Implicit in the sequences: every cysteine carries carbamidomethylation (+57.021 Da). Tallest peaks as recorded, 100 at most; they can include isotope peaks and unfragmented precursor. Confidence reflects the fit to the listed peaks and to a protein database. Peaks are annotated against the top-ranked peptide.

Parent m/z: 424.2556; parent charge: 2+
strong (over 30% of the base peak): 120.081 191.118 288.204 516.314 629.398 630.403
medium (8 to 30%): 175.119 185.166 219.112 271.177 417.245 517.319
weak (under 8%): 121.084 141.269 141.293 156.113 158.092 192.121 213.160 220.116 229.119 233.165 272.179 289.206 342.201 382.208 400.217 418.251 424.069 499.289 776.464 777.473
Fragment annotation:
175.119: y1
288.204: y2
417.245: y3
516.314: y4
629.398: y5
776.464: y6
219.112: b2
158.092: y1-NH3
271.177: y2-NH3
400.217: y3-NH3
499.289: y4-NH3
191.118: a2
185.166: IV-CO internal
213.160: IV internal
229.119: VE internal
342.201: IVE internal
120.081: Imm-F
121.084: Imm-F iso1
192.121: a2 iso1
220.116: b2 iso1
272.179: y2-NH3 iso1
289.206: y2 iso1
418.251: y3 iso1
517.319: y4 iso1
630.403: y5 iso1
777.473: y6 iso1
Best candidate: AFIVELR
How sure: 0.99
Elemental formula: C40H66N10O10 | Precursor mass error: +0.4 ppm | Matched intensity: 97% | Bond coverage: 6 of 6 | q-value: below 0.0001 | Neutral mass: 846.497 Da | Order taken from the database: none

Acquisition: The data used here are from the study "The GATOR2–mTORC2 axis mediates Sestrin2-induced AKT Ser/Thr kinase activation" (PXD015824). Species: Homo sapiens. The peptides come from proteins digested with trypsin. Spectra were acquired by HCD fragmentation; the instrument was Orbitrap Fusion.